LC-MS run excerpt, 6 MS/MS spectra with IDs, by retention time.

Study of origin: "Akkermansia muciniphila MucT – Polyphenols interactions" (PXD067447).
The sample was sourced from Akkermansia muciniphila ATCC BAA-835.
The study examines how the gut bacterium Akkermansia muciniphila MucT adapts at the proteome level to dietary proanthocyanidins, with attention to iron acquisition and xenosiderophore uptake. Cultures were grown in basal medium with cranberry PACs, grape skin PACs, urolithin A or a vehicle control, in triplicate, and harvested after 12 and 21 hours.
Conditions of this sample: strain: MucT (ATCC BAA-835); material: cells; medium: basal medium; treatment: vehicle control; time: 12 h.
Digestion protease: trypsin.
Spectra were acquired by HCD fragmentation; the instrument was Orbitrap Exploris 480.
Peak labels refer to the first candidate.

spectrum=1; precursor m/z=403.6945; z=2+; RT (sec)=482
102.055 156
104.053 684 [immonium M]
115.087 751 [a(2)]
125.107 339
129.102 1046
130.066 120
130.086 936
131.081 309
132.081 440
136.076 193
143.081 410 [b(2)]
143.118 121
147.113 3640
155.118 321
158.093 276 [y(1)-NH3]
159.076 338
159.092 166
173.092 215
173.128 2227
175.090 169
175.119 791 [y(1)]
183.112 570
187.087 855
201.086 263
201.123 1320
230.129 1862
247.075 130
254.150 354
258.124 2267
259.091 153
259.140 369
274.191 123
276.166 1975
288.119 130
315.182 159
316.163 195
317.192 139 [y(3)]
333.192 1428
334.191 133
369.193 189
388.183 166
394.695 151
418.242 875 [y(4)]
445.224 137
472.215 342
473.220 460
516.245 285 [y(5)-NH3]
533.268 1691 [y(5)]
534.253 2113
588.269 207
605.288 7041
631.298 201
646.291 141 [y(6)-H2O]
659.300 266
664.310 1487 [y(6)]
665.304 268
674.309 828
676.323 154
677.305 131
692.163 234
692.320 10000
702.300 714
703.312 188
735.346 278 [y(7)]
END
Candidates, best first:
1) AAMDTAAR (prob. 0.90)
Modified residues: none
Intensity explained: 14%
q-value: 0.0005

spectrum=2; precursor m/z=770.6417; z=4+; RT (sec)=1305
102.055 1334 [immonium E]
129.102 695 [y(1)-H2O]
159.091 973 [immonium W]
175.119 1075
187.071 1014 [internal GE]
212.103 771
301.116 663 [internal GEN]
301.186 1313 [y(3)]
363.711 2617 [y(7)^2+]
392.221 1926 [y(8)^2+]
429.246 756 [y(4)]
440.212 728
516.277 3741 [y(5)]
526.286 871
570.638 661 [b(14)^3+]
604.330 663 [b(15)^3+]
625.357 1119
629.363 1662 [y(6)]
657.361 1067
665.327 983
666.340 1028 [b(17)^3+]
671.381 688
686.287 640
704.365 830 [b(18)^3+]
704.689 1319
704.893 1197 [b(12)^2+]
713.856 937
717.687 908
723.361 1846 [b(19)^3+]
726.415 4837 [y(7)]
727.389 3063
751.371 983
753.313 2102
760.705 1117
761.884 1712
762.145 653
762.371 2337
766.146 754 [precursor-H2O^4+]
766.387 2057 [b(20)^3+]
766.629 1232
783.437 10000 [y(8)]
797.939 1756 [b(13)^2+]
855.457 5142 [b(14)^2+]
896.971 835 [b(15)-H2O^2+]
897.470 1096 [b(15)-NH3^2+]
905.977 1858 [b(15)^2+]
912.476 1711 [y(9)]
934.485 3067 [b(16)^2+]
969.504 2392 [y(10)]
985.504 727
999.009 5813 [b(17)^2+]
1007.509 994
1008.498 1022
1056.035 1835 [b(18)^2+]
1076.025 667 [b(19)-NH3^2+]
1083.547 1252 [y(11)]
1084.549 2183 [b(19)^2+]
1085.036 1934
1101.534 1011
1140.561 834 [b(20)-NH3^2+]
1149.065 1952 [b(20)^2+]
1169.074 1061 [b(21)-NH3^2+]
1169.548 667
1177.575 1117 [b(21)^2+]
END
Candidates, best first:
1) VVRPVTEKDREVWDTGENGEGPLSQGPK (prob. 0.99)
Modified residues: none
Intensity explained: 71%
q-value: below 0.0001

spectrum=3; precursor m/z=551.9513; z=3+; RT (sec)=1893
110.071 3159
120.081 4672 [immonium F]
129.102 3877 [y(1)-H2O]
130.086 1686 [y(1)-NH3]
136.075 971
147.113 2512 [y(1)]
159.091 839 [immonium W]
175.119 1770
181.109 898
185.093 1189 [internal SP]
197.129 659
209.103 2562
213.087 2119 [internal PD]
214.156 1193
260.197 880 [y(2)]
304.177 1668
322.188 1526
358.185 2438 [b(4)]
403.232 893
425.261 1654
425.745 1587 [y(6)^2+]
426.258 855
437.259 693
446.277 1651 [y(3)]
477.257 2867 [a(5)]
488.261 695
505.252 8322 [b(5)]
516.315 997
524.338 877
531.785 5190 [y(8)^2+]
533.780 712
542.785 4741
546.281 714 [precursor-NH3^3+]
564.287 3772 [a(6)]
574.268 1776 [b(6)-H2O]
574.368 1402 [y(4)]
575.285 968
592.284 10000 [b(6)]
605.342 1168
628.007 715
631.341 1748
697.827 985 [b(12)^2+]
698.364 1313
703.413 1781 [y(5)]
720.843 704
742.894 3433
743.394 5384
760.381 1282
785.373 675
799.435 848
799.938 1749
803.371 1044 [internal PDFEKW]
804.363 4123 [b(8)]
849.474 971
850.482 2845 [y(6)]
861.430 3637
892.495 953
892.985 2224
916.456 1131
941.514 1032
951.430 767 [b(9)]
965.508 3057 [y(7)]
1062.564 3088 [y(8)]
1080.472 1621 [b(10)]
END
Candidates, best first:
1) RGGSFSPDFEKWLK (prob. 0.99)
Modified residues: none
Intensity explained: 58%
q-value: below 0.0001

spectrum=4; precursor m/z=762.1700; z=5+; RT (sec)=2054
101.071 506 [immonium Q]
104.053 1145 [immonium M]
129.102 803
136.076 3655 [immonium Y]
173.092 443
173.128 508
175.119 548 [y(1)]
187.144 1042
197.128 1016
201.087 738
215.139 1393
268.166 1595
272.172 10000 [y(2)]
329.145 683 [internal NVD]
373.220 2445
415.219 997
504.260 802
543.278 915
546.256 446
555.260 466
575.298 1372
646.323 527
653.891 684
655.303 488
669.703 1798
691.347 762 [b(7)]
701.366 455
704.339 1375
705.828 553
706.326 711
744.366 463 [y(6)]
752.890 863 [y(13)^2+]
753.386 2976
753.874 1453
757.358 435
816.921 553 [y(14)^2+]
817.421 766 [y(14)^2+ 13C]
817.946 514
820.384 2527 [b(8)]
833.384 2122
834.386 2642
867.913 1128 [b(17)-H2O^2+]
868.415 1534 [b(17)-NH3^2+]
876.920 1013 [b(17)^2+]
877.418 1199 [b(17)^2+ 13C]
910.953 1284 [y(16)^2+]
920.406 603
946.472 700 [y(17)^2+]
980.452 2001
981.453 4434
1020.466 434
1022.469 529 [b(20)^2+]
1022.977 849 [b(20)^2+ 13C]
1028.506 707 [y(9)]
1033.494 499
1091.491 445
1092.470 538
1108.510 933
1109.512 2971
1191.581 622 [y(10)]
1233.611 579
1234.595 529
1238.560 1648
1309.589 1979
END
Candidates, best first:
1) SAAFDKAEPPKAYGSMTYAGMQSLIYANVDKNDPR (prob. 0.90)
Modified residues: none
Intensity explained: 39%
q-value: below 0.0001
Another precursor seems to contribute: LTAEQFEEAMTPR, 2+, precursor 761.87. Ions: b(2) 215.139, y(3) 373.220, b(4) 415.219, y(4) 504.260, b(5) 543.278, y(5) 575.298, y(6) 704.339, y(7) 833.384, y(8) 980.452, y(9) 1108.510

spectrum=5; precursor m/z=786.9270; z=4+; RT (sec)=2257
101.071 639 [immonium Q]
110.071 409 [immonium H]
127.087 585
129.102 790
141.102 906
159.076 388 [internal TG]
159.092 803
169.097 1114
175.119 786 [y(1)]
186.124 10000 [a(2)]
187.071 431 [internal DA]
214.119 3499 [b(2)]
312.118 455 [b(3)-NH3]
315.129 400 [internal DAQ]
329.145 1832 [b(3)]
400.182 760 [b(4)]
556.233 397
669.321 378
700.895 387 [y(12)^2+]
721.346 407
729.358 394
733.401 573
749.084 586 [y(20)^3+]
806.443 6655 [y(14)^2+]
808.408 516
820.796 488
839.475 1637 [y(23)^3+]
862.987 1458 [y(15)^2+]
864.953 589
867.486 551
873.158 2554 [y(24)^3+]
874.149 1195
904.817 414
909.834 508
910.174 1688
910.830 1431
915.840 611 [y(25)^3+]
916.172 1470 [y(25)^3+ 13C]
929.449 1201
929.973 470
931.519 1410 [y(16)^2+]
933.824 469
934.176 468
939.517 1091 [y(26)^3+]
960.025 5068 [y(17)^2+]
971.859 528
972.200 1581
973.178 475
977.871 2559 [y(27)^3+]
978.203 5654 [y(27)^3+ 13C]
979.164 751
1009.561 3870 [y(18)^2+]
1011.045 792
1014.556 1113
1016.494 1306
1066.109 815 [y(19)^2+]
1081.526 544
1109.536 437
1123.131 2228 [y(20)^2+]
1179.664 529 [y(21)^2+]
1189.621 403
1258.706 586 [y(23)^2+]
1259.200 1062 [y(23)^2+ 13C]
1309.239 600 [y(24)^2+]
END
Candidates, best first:
1) NVDAQTGTINIVGHIPNPNLTLRPGMFVR (prob. 0.99)
Modified residues: none
Intensity explained: 71%
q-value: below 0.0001

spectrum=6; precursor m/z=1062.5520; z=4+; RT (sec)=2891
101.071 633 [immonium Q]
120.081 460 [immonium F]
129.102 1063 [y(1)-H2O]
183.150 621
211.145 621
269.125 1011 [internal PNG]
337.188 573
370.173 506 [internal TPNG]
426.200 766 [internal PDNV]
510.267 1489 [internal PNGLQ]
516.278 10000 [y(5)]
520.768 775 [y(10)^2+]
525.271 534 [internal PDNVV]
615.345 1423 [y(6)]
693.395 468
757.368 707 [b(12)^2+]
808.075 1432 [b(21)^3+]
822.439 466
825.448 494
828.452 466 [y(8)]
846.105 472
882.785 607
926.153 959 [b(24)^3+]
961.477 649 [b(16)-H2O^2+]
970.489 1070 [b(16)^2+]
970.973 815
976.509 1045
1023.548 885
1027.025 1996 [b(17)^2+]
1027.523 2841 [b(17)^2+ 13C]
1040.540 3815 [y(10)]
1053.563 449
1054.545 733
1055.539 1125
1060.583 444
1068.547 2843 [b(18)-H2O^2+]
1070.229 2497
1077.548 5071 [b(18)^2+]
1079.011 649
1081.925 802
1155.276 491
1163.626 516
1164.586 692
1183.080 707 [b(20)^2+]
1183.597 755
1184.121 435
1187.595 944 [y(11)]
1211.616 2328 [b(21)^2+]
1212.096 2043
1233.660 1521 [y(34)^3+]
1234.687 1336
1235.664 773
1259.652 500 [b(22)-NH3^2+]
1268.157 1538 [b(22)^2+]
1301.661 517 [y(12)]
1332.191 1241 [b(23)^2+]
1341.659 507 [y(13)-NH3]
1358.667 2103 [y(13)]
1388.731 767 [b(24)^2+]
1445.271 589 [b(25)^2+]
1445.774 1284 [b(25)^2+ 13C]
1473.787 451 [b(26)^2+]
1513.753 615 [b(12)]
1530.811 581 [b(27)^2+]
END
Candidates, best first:
1) YNDRPWVGIQFHPESILTPNGLQLLGNFPDNVVPSGQK (prob. 0.90)
Modified residues: none
Intensity explained: 73%
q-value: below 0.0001